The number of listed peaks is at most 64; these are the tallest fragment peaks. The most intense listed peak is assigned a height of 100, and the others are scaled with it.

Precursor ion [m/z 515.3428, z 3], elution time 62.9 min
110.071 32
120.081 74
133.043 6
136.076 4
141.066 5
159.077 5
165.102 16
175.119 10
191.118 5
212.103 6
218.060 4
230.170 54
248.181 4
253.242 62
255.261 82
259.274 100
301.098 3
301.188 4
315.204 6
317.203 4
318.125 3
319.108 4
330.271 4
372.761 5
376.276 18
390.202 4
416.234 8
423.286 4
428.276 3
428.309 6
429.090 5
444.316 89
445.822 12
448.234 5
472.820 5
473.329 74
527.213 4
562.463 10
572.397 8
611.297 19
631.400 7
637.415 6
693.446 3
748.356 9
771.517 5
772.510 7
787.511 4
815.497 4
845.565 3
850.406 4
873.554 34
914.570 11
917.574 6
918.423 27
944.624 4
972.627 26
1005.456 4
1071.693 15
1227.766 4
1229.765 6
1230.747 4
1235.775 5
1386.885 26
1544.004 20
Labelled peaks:
mz,ion
376.276,y1+
473.329,y2+
572.397,y3+
772.510,b3+
873.554,b4+
972.627,b5+
1071.693,b6+
428.276,b4-H2O++
845.565,a4+
944.624,a5+
230.170,intact tag
Possible identities:
#1 [TMT6plex]-K[TMT6plex]NATVVPK[TMT6plex], 99%
Chemical formula: C62[13C]12H129N14[15N]3O17
Monoisotopic mass: 1543.0066 Da
Precursor error: -0.0 ppm
Matched intensity: 24%
Backbone bonds with an ion: 5 of 7
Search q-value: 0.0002
From protein: CS domain-containing protein (MGAL_10B017520, A0A8B6E1I5)
Protein positions: 45-52
Neutral mass: 1543.007 Da
Stretches of unproven order: K1-A3

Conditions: The origin of the sample is Mytilus galloprovincialis. Experimental condition: run type: fraction series; material: gills; mixed conditions: control, solvent control (acetone) and TDCPP 10 µg/L at 7 and 28 days; extract: high pH reversed-phase peptide fraction; fraction: fraction 7. The peptides result from digestion with trypsin. Recorded on LTQ Orbitrap Elite.